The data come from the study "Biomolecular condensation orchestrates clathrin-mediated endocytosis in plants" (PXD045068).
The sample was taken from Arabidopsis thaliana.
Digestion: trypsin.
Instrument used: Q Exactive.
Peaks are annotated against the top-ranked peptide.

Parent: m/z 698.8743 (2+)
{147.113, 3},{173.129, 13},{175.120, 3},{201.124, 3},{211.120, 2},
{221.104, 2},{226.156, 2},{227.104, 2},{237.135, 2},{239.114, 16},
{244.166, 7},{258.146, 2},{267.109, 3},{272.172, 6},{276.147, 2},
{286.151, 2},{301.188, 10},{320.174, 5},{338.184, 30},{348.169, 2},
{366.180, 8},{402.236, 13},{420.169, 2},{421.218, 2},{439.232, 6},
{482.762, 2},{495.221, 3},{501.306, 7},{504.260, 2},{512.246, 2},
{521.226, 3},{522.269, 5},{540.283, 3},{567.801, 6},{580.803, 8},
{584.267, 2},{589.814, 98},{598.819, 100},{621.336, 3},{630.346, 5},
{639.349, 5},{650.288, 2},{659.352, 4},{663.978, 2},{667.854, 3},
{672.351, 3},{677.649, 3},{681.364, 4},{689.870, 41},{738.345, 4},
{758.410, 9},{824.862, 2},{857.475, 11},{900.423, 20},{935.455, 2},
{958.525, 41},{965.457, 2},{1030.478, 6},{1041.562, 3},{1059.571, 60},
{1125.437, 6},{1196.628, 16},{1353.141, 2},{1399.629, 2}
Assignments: y1 147.113, y2 244.166, y3 301.188, y4 402.236, y5 501.306, y6 630.346, y7 758.410, y8 857.475, y9 958.525, y10 1059.571, y11 1196.628, y11++ 598.819, b2 201.124, b3 338.184, b4 439.232, b5 540.283, b6 639.349, b6++ 320.174, y2-H2O 226.156, y10-H2O 1041.562, y11-H2O++ 589.814, b4-H2O 421.218, b5-H2O 522.269, b6-H2O 621.336, a2 173.129, precursor-H2O++ 689.870, internal-HT-CO 211.120, internal-HT-H2O 221.104, internal-VH 237.135, internal-HT 239.114, internal-VTG 258.146
What it could be:
  TVHTTVQEVTGPK, near certain, 99%
Chemical formula: C60H101N17O21; Theoretical neutral mass: 1395.7358 Da; Share of listed intensity explained: 81%; Bonds covered: 11 of 12; Neutral mass: 1395.734 Da; Stretches of unproven order: T1-V2